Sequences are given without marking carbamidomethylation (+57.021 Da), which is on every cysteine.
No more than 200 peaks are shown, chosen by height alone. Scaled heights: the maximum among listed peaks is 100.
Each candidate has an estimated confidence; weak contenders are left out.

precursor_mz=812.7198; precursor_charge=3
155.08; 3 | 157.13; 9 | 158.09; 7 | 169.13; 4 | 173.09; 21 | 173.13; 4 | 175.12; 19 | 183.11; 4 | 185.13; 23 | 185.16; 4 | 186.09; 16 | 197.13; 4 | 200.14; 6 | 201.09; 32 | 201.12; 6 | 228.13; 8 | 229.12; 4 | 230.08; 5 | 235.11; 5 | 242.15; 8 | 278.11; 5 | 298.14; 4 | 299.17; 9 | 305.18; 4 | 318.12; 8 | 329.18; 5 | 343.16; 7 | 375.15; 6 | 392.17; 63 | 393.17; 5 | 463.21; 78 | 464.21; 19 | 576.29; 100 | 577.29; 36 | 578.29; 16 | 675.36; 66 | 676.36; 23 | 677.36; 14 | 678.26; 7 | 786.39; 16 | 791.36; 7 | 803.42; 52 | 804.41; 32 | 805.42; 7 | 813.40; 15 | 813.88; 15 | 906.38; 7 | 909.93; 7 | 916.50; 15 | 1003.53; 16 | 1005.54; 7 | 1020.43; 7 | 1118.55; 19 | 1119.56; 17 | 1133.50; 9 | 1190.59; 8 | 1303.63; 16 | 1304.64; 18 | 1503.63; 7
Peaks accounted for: 175.12 is y1 +R; 392.17 is y3 +GC; 463.21 is y4 +A; 576.29 is y5 +L; 675.36 is y6 +V; 803.42 is y7 +Q; 916.50 is y8 +L; 1003.53 is y9 +S; 1118.55 is y10 +D; 1303.63 is y12 +NA; 201.09 is b2 +AE; 678.26 is b7; 791.36 is b8 +L; 906.38 is b9 +D; 1020.43 is b10 +N; 1133.50 is b11 +I; 158.09 is y1-NH3; 318.12 is y2-NH3; 375.15 is y3-NH3; 786.39 is y7-NH3; 1503.63 is b15-NH3; 173.09 is a2; 157.13 is internal-LA-CO; 173.13 is internal-SL-CO; 183.11 is internal-SL-H2O; 185.13 is internal-LA; 186.09 is internal-NA; 200.14 is internal-NI-CO; 201.12 is internal-SL; 228.13 is internal-NI; 229.12 is internal-LD; 230.08 is internal-DN; 235.11 is internal-SF; 242.15 is internal-LQ; 299.17 is internal-INA; 329.18 is internal-SLQ; 343.16 is internal-LDN; 464.21 is y4 isotope; 577.29 is y5 isotope; 578.29 is y5 2nd isotope; 676.36 is y6 isotope; 677.36 is y6 2nd isotope; 1119.56 is y10 isotope; 1304.64 is y12 isotope
Candidate peptides: {"AEEGGSFLDNINADSLQVLAGCR": "99%"}
Formula: C101H162N30O38S | Precursor error: -0.5 ppm | Intensity explained: 87% | Cleavages seen: 15 of 22 | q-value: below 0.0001 | Protein: Glutamine--tRNA ligase (glnS, Q9I2U8) | Residues: 485-507

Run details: Species sampled: Pseudomonas aeruginosa PAO1. Proteomic study of how zinc availability affects Pseudomonas aeruginosa, comparing cultures grown in M9 minimal medium with or without 14.2 µM added Zn2+. Strain MPAO1 and a cntM knockout unable to make the zinc-complexing metabolite pseudopaline were used, with biological triplicates analysed by both DDA and DIA. The sample: material: cells; medium: M9 minimal medium; time: 16 h (mid-log phase). Enzymatic digestion was performed using trypsin. The mass spectrometer was Q Exactive.